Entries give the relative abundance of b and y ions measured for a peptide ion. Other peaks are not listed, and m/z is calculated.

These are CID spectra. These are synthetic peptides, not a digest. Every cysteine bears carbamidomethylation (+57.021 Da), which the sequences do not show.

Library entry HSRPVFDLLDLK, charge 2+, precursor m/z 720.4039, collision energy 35
m/z: 225.10 abundance: 1 id: b2
m/z: 260.20 abundance: 21 id: y2
m/z: 358.71 abundance: 1 id: y6++
m/z: 375.22 abundance: 6 id: y3
m/z: 381.20 abundance: 5 id: b3
m/z: 420.21 abundance: 6 id: b7++
m/z: 432.25 abundance: 1 id: y7++
m/z: 476.75 abundance: 10 id: b8++
m/z: 478.25 abundance: 1 id: b4
m/z: 481.78 abundance: 2 id: y8++
m/z: 488.31 abundance: 6 id: y4
m/z: 533.30 abundance: 8 id: b9++
m/z: 577.32 abundance: 8 id: b5
m/z: 590.81 abundance: 100 id: b10++
m/z: 601.39 abundance: 45 id: y5
m/z: 608.36 abundance: 4 id: y10++
m/z: 647.35 abundance: 43 id: b11++
m/z: 651.87 abundance: 8 id: y11++
m/z: 724.39 abundance: 1 id: b6
m/z: 839.42 abundance: 58 id: b7
m/z: 863.49 abundance: 10 id: y7
m/z: 952.50 abundance: 13 id: b8
m/z: 962.56 abundance: 2 id: y8
m/z: 1059.61 abundance: 13 id: y9
m/z: 1065.58 abundance: 19 id: b9
m/z: 1180.61 abundance: 92 id: b10
m/z: 1215.71 abundance: 2 id: y10
m/z: 1293.69 abundance: 19 id: b11

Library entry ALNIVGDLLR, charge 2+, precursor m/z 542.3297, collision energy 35
m/z: 175.12 abundance: 5 id: y1
m/z: 185.13 abundance: 5 id: b2
m/z: 288.20 abundance: 8 id: y2
m/z: 299.17 abundance: 26 id: b3
m/z: 401.29 abundance: 5 id: y3
m/z: 412.26 abundance: 41 id: b4
m/z: 450.27 abundance: 21 id: y8++
m/z: 506.81 abundance: 3 id: y9++
m/z: 511.32 abundance: 62 id: b5
m/z: 516.31 abundance: 18 id: y4
m/z: 568.35 abundance: 8 id: b6
m/z: 573.34 abundance: 100 id: y5
m/z: 672.40 abundance: 92 id: y6
m/z: 683.37 abundance: 3 id: b7
m/z: 785.49 abundance: 13 id: y7
m/z: 796.46 abundance: 5 id: b8
m/z: 899.53 abundance: 21 id: y8
m/z: 909.54 abundance: 8 id: b9

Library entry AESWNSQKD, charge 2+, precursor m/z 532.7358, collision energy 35
m/z: 201.09 abundance: 27 id: b2
m/z: 239.12 abundance: 2 id: y4++
m/z: 262.14 abundance: 17 id: y2
m/z: 288.12 abundance: 11 id: b3
m/z: 389.18 abundance: 3 id: y6++
m/z: 390.20 abundance: 8 id: y3
m/z: 432.70 abundance: 31 id: y7++
m/z: 466.22 abundance: 18 id: b8++
m/z: 474.20 abundance: 13 id: b4
m/z: 477.23 abundance: 33 id: y4
m/z: 497.22 abundance: 17 id: y8++
m/z: 588.24 abundance: 15 id: b5
m/z: 591.27 abundance: 53 id: y5
m/z: 675.27 abundance: 4 id: b6
m/z: 777.35 abundance: 31 id: y6
m/z: 803.33 abundance: 24 id: b7
m/z: 864.38 abundance: 100 id: y7
m/z: 931.43 abundance: 5 id: b8

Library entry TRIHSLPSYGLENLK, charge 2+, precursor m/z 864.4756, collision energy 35
m/z: 258.16 abundance: 3 id: b2
m/z: 260.20 abundance: 1 id: y2
m/z: 371.24 abundance: 2 id: b3
m/z: 374.24 abundance: 10 id: y3
m/z: 503.28 abundance: 6 id: y4
m/z: 508.30 abundance: 16 id: b4
m/z: 510.77 abundance: 2 id: y9++
m/z: 528.29 abundance: 2 id: b9++
m/z: 556.80 abundance: 8 id: b10++
m/z: 567.31 abundance: 2 id: y10++
m/z: 595.33 abundance: 13 id: b5
m/z: 610.83 abundance: 1 id: y11++
m/z: 613.34 abundance: 7 id: b11++
m/z: 616.37 abundance: 3 id: y5
m/z: 673.39 abundance: 19 id: y6
m/z: 677.86 abundance: 26 id: b12++
m/z: 679.36 abundance: 4 id: y12++
m/z: 708.42 abundance: 100 id: b6
m/z: 734.88 abundance: 57 id: b13++
m/z: 735.90 abundance: 6 id: y13++
m/z: 791.42 abundance: 57 id: b14++
m/z: 805.47 abundance: 7 id: b7
m/z: 813.95 abundance: 2 id: y14++
m/z: 836.45 abundance: 14 id: y7
m/z: 892.50 abundance: 9 id: b8
m/z: 923.48 abundance: 5 id: y8
m/z: 1020.54 abundance: 79 id: y9
m/z: 1055.56 abundance: 25 id: b9
m/z: 1112.58 abundance: 9 id: b10
m/z: 1133.62 abundance: 11 id: y10
m/z: 1220.65 abundance: 14 id: y11
m/z: 1225.67 abundance: 18 id: b11
m/z: 1354.71 abundance: 29 id: b12
m/z: 1357.71 abundance: 5 id: y12
m/z: 1468.75 abundance: 9 id: b13
m/z: 1470.80 abundance: 6 id: y13
m/z: 1581.84 abundance: 6 id: b14

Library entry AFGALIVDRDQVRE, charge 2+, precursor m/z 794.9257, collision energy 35
m/z: 276.13 abundance: 7 id: b3
m/z: 304.16 abundance: 5 id: y2
m/z: 347.17 abundance: 7 id: b4
m/z: 403.23 abundance: 4 id: y3
m/z: 459.23 abundance: 3 id: y7++
m/z: 460.26 abundance: 13 id: b5
m/z: 472.27 abundance: 1 id: b9++
m/z: 508.76 abundance: 2 id: y8++
m/z: 529.79 abundance: 3 id: b10++
m/z: 531.29 abundance: 59 id: y4
m/z: 565.30 abundance: 5 id: y9++
m/z: 573.34 abundance: 12 id: b6
m/z: 593.81 abundance: 2 id: b11++
m/z: 621.84 abundance: 5 id: y10++
m/z: 643.35 abundance: 2 id: b12++
m/z: 646.32 abundance: 13 id: y5
m/z: 657.36 abundance: 6 id: y11++
m/z: 672.41 abundance: 9 id: b7
m/z: 685.87 abundance: 12 id: y12++
m/z: 721.40 abundance: 77 id: b13++
m/z: 759.41 abundance: 6 id: y13++
m/z: 802.42 abundance: 8 id: y6
m/z: 917.44 abundance: 2 id: y7
m/z: 943.54 abundance: 7 id: b9
m/z: 1016.51 abundance: 2 id: y8
m/z: 1058.56 abundance: 100 id: b10
m/z: 1129.60 abundance: 2 id: y9
m/z: 1186.62 abundance: 6 id: b11
m/z: 1242.68 abundance: 1 id: y10
m/z: 1285.69 abundance: 8 id: b12
m/z: 1313.72 abundance: 2 id: y11
m/z: 1370.74 abundance: 1 id: y12

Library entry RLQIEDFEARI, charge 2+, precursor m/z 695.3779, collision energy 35
m/z: 359.24 abundance: 46 id: y3
m/z: 511.34 abundance: 3 id: b4
m/z: 629.83 abundance: 15 id: b10++
m/z: 635.35 abundance: 77 id: y5
m/z: 640.38 abundance: 18 id: b5
m/z: 750.38 abundance: 10 id: y6
m/z: 755.40 abundance: 100 id: b6
m/z: 879.42 abundance: 3 id: y7
m/z: 902.47 abundance: 8 id: b7
m/z: 1031.52 abundance: 67 id: b8
m/z: 1102.55 abundance: 8 id: b9
m/z: 1120.56 abundance: 5 id: y9
m/z: 1233.65 abundance: 5 id: y10

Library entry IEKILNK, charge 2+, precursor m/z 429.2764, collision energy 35
m/z: 147.11 abundance: 6 id: y1
m/z: 243.13 abundance: 34 id: b2
m/z: 244.17 abundance: 7 id: y4++
m/z: 261.16 abundance: 11 id: y2
m/z: 308.21 abundance: 14 id: y5++
m/z: 356.22 abundance: 3 id: b6++
m/z: 371.23 abundance: 7 id: b3
m/z: 372.73 abundance: 10 id: y6++
m/z: 374.24 abundance: 20 id: y3
m/z: 484.31 abundance: 13 id: b4
m/z: 487.32 abundance: 38 id: y4
m/z: 597.40 abundance: 20 id: b5
m/z: 615.42 abundance: 100 id: y5
m/z: 711.44 abundance: 7 id: b6
m/z: 744.46 abundance: 25 id: y6

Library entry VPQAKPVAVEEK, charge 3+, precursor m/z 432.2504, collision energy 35
m/z: 147.11 abundance: 4 id: y1
m/z: 197.13 abundance: 8 id: b2
m/z: 262.66 abundance: 8 id: b5++
m/z: 276.16 abundance: 8 id: y2
m/z: 311.19 abundance: 8 id: b6++
m/z: 360.72 abundance: 19 id: b7++
m/z: 386.22 abundance: 8 id: y7++
m/z: 396.22 abundance: 12 id: b4
m/z: 405.20 abundance: 8 id: y3
m/z: 485.78 abundance: 8 id: y9++
m/z: 504.27 abundance: 8 id: y4
m/z: 510.30 abundance: 19 id: b10++
m/z: 524.32 abundance: 8 id: b5
m/z: 549.81 abundance: 31 id: y10++
m/z: 574.82 abundance: 12 id: b11++
m/z: 575.30 abundance: 19 id: y5
m/z: 598.34 abundance: 100 id: y11++
m/z: 771.42 abundance: 8 id: y7

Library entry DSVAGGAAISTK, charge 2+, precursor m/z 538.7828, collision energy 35
m/z: 203.07 abundance: 3 id: b2
m/z: 248.16 abundance: 4 id: y2
m/z: 302.13 abundance: 23 id: b3
m/z: 335.19 abundance: 30 id: y3
m/z: 373.17 abundance: 32 id: b4
m/z: 388.22 abundance: 1 id: y9++
m/z: 430.19 abundance: 8 id: b5
m/z: 437.75 abundance: 22 id: y10++
m/z: 448.28 abundance: 12 id: y4
m/z: 481.27 abundance: 1 id: y11++
m/z: 487.21 abundance: 3 id: b6
m/z: 519.31 abundance: 12 id: y5
m/z: 558.25 abundance: 5 id: b7
m/z: 590.35 abundance: 7 id: y6
m/z: 629.29 abundance: 9 id: b8
m/z: 647.37 abundance: 27 id: y7
m/z: 704.39 abundance: 100 id: y8
m/z: 742.37 abundance: 24 id: b9
m/z: 775.43 abundance: 93 id: y9
m/z: 829.41 abundance: 5 id: b10
m/z: 874.50 abundance: 7 id: y10